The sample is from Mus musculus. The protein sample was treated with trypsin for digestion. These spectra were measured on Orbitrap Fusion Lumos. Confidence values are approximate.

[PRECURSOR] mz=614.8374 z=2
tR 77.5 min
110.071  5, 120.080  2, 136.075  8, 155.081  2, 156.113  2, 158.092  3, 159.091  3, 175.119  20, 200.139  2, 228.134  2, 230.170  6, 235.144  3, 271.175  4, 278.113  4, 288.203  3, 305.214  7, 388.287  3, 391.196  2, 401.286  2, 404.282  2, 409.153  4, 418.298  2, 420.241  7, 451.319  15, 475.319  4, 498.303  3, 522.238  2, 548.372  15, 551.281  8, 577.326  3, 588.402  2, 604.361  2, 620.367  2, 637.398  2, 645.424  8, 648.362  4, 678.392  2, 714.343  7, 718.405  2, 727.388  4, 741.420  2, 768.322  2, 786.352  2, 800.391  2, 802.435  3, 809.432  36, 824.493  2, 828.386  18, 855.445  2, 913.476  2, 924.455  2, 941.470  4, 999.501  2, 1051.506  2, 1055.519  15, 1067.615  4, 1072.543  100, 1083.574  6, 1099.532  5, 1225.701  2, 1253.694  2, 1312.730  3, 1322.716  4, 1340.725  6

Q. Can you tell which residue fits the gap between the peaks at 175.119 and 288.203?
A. Observed difference: 113.084. Matching residue: leucine or isoleucine (L/I). Residue mass: 113.084.

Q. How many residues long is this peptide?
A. Length: 7 residues.

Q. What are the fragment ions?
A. 809.432: y6 | 175.119: y1 | 828.386: b4 | 136.075: imm Y | 551.281: b2 | 714.343: b3 | 420.241: b1 | 305.214: tag ion | 941.470: b5 | 409.153: int MYN | 271.175: y2-NH3 | 288.203: y2 | 158.092: y1-NH3 | 498.303: y4-NH3 | 800.391: a4 | 913.476: a5 | 401.286: y3 | 522.238: int MYNI | 678.392: y5 | 391.196: int YNI

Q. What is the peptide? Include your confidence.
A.
1. (tmtpro)-DMYNIIR | 99%

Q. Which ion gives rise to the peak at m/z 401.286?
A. m/z 401.286 is due to y3, that is, the last 3 residues (IIR), charge 1+.

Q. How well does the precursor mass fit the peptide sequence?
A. Using the theoretical m/z of 614.8376, one obtains an error of -0.3 ppm.

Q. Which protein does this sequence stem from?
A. Holocytochrome c-type synthase (Hccs, P53702), residues 150 to 156.

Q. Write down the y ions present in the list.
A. y1, y2, y3, y5 and y6.